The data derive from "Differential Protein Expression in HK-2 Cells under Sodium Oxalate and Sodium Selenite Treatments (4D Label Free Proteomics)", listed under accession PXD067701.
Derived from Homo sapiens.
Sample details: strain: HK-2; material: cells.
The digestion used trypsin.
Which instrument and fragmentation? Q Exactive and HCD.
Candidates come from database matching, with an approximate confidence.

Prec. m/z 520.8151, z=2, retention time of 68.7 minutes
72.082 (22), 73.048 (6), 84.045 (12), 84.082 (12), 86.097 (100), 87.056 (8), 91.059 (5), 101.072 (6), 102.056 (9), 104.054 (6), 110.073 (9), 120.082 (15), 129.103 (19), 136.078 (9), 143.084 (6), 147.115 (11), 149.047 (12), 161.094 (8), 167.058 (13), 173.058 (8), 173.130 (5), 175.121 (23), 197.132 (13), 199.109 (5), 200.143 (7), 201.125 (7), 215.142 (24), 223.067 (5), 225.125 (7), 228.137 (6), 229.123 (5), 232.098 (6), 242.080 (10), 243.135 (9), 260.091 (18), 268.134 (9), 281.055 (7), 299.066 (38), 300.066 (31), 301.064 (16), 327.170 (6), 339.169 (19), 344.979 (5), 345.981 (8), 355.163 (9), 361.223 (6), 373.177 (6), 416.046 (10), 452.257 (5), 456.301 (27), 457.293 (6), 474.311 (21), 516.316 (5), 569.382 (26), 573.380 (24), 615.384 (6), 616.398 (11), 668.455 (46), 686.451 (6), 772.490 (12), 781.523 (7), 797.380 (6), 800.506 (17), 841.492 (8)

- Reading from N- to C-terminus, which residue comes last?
  Arginine (R)

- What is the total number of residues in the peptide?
  It has 10 residues.

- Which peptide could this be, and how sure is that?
  DGSIVLPLAR, 99%

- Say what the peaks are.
  72.082 = immonium V; 86.097 = immonium L/I; 173.058 = b2; 175.121 = y1; 232.098 = a3; 242.080 = b3-H2O; 260.091 = b3; 355.163 = b4-H2O; 373.177 = b4; 456.301 = y4; 569.382 = y5; 668.455 = y6

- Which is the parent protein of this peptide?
  Endoplasmic reticulum transmembrane helix translocase (ATP13A1, Q9HD20), residues 788 to 797.

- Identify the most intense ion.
  You are looking at immonium L/I at m/z 86.097, which corresponds to the immonium ion of leucine or isoleucine.

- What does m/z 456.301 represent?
  The ion observed at m/z 456.301 is y4. It represents the last 4 residues (PLAR), charge 1+.